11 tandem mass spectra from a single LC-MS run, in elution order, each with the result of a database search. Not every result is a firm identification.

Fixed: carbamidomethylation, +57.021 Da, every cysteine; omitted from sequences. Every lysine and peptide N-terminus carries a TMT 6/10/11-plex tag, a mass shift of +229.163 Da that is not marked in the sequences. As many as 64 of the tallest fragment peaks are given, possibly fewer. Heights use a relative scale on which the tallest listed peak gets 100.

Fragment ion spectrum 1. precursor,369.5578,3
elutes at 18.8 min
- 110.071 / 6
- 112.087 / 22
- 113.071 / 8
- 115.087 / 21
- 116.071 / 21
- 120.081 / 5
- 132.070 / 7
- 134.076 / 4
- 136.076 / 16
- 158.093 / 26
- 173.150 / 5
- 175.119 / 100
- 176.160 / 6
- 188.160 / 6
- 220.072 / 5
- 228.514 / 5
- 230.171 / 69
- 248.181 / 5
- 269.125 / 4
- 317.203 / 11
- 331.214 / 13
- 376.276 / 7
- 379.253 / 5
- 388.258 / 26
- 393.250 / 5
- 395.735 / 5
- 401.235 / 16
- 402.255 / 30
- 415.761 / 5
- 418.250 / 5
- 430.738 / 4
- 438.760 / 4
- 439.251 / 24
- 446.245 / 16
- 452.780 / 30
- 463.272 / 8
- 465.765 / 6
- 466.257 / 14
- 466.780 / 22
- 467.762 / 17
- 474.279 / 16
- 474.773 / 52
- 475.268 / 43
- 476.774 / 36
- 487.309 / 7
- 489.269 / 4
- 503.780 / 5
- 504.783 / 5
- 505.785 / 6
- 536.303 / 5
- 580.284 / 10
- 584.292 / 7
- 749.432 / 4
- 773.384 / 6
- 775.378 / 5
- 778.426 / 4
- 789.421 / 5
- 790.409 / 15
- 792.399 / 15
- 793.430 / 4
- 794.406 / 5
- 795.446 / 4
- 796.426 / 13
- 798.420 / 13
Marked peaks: no ion series assigned
Match: no reliable match
Precursor neutral mass: 1105.652 Da

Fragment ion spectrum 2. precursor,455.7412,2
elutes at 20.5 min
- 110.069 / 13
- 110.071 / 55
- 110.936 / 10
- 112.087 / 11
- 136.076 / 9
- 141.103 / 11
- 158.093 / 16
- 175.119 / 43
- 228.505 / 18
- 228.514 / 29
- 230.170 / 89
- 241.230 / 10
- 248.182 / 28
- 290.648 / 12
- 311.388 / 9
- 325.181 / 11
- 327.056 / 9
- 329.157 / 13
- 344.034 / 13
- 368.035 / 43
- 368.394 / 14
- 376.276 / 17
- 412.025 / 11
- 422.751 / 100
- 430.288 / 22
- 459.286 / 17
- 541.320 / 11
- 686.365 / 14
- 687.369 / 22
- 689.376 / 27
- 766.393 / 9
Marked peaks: no ion series assigned
Match: no confident match
Precursor neutral mass: 909.468 Da

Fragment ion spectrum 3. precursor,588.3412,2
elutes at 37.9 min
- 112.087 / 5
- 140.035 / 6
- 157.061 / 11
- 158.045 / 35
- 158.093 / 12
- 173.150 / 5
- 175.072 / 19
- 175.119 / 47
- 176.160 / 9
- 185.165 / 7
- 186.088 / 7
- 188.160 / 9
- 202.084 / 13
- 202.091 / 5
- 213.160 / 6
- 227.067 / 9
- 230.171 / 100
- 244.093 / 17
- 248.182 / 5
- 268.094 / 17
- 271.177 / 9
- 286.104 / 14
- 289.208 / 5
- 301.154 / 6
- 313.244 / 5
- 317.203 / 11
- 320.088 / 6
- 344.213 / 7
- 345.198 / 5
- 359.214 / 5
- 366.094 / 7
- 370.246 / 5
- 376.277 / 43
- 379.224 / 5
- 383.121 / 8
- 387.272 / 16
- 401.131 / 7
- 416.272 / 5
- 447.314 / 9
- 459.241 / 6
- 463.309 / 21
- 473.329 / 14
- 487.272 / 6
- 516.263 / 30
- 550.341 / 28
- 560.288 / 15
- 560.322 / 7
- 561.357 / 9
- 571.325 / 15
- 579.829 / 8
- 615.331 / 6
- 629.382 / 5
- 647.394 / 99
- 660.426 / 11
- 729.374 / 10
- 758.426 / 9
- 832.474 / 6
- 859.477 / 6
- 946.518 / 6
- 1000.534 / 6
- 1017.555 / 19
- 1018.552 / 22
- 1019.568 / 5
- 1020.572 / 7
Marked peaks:
mz,ion
376.277,y1
447.314,y2
561.357,y3
660.426,y4
832.474,y6
344.213,b1
516.263,b3
615.331,b4
729.374,b5
758.426,y5-17
379.224,y5-18^2
579.829,precursor-17^2
230.171,tag ion
Match: NGDVNAK - 65%
Precursor neutral mass: 1174.668 Da

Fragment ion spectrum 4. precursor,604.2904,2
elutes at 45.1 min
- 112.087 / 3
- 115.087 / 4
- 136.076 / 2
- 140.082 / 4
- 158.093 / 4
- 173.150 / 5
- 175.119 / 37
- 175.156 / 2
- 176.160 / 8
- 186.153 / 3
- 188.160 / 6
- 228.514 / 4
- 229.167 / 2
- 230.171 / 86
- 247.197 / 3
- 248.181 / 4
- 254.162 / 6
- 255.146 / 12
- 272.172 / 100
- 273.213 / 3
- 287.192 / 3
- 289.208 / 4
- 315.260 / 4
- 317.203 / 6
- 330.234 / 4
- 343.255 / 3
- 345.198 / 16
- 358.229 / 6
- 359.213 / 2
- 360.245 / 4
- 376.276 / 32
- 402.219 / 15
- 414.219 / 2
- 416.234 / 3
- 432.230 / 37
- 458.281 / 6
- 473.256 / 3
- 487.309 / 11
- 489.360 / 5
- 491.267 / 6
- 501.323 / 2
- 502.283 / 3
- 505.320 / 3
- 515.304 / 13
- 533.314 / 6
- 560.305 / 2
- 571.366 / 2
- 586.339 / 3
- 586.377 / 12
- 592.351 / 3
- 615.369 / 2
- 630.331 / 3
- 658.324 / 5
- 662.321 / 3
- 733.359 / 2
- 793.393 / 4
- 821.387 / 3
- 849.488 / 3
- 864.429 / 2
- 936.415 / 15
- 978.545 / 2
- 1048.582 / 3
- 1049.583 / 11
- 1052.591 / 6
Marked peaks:
mz,ion
175.119,y1
272.172,y2
317.203,b1
432.230,b2
658.324,b4
821.387,b5
936.415,b6
158.093,y1-17
254.162,y2-18
255.146,y2-17
414.219,b2-18
289.208,a1
630.331,a4
793.393,a5
112.087,Imm-R-17
136.076,Imm-Y
230.171,tag ion
Match: SDPEYDPR - 90%
Elemental formula: C49[13C]4H79N12[15N]O19; Backbone bonds with an ion: 6 of 7; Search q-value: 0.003; Protein match: DNA mismatch repair protein MSH6 (MSH6, Q03834); Precursor neutral mass: 1206.566 Da

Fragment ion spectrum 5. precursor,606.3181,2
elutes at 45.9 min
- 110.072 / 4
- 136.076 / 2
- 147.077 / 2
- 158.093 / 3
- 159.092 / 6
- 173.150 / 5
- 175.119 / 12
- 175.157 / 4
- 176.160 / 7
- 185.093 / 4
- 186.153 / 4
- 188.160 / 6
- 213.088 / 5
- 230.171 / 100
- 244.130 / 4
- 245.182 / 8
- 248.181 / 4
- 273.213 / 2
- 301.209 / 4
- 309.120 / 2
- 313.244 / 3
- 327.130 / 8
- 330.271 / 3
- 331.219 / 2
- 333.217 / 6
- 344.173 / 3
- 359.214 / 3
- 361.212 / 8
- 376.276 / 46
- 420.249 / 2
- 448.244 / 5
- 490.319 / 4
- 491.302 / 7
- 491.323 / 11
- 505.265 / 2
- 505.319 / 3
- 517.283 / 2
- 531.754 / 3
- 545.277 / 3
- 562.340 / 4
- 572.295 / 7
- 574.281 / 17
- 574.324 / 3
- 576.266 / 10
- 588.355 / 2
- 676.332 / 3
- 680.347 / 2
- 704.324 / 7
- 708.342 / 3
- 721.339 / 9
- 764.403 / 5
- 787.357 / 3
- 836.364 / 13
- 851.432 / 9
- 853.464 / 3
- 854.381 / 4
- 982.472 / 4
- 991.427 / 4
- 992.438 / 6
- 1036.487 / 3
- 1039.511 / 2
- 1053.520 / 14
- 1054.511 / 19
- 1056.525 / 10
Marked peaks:
mz,ion
376.276,y1
491.302,y2
764.403,y5
851.432,y6
361.212,b1
448.244,b2
505.265,b3
721.339,b5
836.364,b6
333.217,a1
420.249,a2
230.171,tag ion
Match: MSGTDDK - 55%
Precursor neutral mass: 1210.622 Da

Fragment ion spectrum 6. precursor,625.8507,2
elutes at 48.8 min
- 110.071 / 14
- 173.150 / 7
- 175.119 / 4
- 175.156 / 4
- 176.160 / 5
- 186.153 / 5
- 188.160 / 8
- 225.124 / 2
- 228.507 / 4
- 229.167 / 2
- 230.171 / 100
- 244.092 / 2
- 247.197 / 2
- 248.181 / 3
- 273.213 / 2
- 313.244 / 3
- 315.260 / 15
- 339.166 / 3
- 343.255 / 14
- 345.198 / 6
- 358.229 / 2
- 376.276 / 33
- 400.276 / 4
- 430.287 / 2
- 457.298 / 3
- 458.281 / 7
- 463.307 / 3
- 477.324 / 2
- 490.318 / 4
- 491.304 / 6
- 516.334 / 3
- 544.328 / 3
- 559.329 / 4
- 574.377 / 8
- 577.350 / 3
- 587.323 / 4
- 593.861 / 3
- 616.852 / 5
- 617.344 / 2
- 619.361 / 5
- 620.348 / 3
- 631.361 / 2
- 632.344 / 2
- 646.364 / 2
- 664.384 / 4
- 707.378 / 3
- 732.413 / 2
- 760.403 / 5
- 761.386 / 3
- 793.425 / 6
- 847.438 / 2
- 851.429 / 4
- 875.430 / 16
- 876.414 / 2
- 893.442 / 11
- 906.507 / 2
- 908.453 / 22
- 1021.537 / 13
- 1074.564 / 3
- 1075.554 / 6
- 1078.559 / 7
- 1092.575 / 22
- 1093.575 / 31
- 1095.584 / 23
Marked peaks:
mz,ion
376.276,y1
491.304,y2
620.348,y3
707.378,y4
851.429,y6
908.453,y7
343.255,b1
400.276,b2
457.298,b3
544.328,b4
631.361,b5
760.403,b6
875.430,b7
315.260,a1
516.334,a4
732.413,a6
847.438,a7
616.852,precursor-18^2
617.344,precursor-17^2
230.171,tag ion
Match: IGGSSEDK - 90%
Elemental formula: C47[13C]8H93N11[15N]2O19; Backbone bonds with an ion: 7 of 7; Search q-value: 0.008; Protein match: Lysine--tRNA ligase, mitochondrial (MSK1, P32048); Precursor neutral mass: 1249.687 Da

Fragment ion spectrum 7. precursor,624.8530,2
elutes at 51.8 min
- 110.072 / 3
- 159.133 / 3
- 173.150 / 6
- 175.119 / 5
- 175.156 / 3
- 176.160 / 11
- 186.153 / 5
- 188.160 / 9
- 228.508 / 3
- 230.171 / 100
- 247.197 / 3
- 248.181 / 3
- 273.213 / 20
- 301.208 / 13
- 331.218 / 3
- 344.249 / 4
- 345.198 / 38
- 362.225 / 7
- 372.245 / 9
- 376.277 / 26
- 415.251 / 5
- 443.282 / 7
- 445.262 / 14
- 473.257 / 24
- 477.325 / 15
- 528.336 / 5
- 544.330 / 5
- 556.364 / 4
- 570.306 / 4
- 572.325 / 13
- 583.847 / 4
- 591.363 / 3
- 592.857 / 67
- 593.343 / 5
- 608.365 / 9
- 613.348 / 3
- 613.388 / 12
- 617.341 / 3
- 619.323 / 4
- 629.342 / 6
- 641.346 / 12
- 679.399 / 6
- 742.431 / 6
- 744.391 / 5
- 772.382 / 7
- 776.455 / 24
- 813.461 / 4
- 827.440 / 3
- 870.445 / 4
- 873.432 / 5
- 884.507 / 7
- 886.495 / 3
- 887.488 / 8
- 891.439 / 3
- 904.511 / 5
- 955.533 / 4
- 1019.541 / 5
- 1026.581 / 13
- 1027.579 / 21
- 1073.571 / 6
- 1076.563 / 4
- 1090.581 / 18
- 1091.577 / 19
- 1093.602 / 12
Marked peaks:
mz,ion
376.277,y1
477.325,y2
608.365,y3
679.399,y4
776.455,y5
904.511,y6
345.198,b1
473.257,b2
570.306,b3
641.346,b4
772.382,b5
873.432,b6
886.495,y6-18
887.488,y6-17
445.262,a2
613.348,a4
744.391,a5
230.171,tag ion
Match: DQPAMTK - 90%
Elemental formula: C48[13C]8H95N11[15N]2O16S; Backbone bonds with an ion: 6 of 6; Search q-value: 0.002; Protein match: Histidine--tRNA ligase, mitochondrial (HTS1, P07263); Precursor neutral mass: 1247.691 Da

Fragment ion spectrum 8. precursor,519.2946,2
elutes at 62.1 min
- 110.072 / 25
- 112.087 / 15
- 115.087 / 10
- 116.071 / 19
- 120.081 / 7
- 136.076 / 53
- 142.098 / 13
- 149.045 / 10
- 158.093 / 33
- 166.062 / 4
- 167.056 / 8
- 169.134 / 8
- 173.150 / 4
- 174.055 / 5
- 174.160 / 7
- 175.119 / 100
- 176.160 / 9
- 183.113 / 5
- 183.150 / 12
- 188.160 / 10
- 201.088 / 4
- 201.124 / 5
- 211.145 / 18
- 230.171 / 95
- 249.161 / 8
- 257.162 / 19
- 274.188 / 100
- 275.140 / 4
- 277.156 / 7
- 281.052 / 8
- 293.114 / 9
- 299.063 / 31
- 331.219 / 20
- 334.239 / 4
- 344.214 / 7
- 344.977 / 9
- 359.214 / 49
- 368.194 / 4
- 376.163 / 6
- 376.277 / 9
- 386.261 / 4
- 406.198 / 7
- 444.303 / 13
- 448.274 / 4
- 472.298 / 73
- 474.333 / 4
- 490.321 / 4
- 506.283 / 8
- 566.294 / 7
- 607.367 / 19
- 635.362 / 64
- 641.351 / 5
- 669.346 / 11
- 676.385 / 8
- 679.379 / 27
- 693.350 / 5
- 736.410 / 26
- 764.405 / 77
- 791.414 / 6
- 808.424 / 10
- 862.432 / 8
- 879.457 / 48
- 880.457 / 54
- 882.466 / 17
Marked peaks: no ion series assigned
Match: unknown
Precursor neutral mass: 1036.575 Da

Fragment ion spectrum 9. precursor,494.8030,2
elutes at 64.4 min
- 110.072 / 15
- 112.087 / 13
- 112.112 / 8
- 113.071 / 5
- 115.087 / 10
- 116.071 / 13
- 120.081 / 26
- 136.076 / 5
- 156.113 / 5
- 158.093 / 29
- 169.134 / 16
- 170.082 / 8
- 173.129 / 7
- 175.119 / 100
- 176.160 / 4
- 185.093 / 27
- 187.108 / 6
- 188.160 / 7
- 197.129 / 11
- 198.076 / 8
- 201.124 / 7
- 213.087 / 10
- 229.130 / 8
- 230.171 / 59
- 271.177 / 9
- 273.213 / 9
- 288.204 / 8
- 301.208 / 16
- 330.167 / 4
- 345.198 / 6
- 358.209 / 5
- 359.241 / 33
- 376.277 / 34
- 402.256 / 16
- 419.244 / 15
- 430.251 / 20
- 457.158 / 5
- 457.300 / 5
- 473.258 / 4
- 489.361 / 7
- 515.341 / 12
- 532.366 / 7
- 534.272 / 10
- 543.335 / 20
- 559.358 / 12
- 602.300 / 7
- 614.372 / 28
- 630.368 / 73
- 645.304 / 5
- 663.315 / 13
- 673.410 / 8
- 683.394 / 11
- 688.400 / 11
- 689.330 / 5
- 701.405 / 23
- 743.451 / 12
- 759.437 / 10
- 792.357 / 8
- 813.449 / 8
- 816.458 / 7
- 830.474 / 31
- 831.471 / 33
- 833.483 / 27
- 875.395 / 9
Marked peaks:
mz,ion
175.119,y1
359.241,y3
688.400,y6
301.208,b1
402.256,b2
515.341,b3
630.368,b4
743.451,b5
158.093,y1-17
229.130,y2-17
273.213,a1
330.167,internal TLD
112.087,Imm-R-17
230.171,tag ion
Match: ATLDLAR - 70%
Precursor neutral mass: 987.591 Da

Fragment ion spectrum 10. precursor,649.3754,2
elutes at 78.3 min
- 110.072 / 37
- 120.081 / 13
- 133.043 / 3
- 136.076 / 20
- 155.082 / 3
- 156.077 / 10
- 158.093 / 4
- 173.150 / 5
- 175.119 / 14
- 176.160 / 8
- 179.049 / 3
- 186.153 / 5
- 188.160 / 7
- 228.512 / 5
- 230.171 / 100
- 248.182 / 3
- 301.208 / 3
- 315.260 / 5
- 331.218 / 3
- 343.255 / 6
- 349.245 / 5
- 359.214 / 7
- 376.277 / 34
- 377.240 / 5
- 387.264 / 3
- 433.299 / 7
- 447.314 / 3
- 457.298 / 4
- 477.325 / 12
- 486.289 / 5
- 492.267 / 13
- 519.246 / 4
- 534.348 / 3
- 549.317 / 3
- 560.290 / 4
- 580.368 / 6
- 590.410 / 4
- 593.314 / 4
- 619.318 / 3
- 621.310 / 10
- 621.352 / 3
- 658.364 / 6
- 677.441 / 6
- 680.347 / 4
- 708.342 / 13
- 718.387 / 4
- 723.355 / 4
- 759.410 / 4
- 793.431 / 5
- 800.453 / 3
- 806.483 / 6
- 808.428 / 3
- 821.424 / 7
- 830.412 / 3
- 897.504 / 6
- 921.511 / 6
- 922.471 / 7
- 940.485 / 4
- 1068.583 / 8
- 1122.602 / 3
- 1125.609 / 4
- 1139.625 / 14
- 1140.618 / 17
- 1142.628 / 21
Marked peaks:
mz,ion
376.277,y1
477.325,y2
590.410,y3
677.441,y4
806.483,y5
921.511,y6
377.240,b1
492.267,b2
621.310,b3
708.342,b4
821.424,b5
922.471,b6
349.245,a1
593.314,a3
680.347,a4
793.431,a5
120.081,Imm-F
230.171,tag ion
Match: FDESITK - 90%
Elemental formula: C53[13C]8H98N10[15N]2O18; Backbone bonds with an ion: 6 of 6; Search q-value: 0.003; Protein match: Structural maintenance of chromosomes protein 2 (SMC2, P38989); Precursor neutral mass: 1296.736 Da

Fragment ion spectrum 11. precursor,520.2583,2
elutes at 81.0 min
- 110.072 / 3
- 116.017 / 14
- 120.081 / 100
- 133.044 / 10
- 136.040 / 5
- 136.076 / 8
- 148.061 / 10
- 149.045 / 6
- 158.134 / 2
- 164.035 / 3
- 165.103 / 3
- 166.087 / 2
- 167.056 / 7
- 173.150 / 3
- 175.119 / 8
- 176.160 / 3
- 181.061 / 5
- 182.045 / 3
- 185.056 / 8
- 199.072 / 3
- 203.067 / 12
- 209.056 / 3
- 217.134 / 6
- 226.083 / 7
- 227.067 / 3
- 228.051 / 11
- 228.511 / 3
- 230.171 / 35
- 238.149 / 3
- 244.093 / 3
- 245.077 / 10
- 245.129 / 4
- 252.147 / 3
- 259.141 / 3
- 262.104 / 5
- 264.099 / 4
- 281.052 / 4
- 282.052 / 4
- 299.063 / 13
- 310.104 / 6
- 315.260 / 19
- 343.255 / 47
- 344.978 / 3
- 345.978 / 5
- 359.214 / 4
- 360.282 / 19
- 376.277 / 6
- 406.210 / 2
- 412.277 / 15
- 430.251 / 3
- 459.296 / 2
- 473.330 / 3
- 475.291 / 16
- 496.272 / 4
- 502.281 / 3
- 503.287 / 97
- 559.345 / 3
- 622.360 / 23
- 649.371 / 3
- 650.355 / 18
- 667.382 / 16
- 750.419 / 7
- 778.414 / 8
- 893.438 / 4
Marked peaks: no ion series assigned
Match: unidentified
Precursor neutral mass: 1038.502 Da

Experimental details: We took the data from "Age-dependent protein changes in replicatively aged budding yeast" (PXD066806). The sample originates from Saccharomyces cerevisiae. Conditions of this sample: strain: BY4743 (diploid); material: isolated nuclei. Enzyme: trypsin. Spectra from Q Exactive.